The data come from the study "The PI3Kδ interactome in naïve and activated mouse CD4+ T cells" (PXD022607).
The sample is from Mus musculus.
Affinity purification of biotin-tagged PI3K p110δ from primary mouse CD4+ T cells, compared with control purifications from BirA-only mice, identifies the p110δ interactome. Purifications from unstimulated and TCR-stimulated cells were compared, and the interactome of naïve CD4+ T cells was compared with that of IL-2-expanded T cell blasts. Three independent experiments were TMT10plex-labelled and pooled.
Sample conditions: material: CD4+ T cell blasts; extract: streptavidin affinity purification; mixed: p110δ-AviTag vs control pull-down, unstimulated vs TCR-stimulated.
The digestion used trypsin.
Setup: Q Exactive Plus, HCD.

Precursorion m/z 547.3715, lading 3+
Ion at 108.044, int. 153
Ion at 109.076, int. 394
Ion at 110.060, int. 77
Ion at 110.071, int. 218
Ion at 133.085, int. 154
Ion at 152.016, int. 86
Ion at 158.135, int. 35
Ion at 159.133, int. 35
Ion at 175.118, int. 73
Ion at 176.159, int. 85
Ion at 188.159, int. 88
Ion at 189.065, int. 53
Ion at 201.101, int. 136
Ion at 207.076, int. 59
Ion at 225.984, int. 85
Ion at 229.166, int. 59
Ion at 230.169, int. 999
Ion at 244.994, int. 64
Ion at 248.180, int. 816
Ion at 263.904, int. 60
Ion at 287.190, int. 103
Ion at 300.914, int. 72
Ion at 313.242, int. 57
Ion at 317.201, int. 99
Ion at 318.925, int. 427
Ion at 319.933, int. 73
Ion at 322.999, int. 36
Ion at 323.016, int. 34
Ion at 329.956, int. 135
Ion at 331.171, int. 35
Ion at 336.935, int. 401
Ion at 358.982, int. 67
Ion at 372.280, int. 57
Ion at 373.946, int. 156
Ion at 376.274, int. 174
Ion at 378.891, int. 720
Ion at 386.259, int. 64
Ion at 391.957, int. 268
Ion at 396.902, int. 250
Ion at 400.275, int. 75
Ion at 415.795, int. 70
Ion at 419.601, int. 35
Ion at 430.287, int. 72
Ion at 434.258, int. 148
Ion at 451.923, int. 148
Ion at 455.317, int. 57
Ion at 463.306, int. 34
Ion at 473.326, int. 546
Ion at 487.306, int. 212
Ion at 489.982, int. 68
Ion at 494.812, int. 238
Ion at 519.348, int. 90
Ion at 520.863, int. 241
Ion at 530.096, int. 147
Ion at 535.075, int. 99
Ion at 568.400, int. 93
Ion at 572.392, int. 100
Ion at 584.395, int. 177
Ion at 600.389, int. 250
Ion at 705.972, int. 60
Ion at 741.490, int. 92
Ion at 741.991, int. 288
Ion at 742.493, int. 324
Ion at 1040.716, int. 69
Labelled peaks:
* 376.274 = y1
* 473.326 = y2
* 415.795 = y3^2
* 1040.716 = y5
* 520.863 = y5^2
* 287.190 = b1
* 400.275 = b2
* 487.306 = b3
* 600.389 = b4
* 584.395 = b7^2
* 455.317 = y2-18
* 372.280 = a2
* 572.392 = a4
* 230.169 = whole tag
Ranking:
* (tmt)-GLSLPIK(tmt)PK(tmt): almost certain
Chemical formula: C69[13C]12H141N14[15N]3O17; Theoretical neutral mass: 1639.1005 Da; Mass error: -4.8 ppm; Protein match: Transformation/transcription domain-associated protein (Trrap, Q80YV3); Taxon: Mus musculus; Observed mass: 1639.093 Da; Order not fixed by the main ion series: P5-I6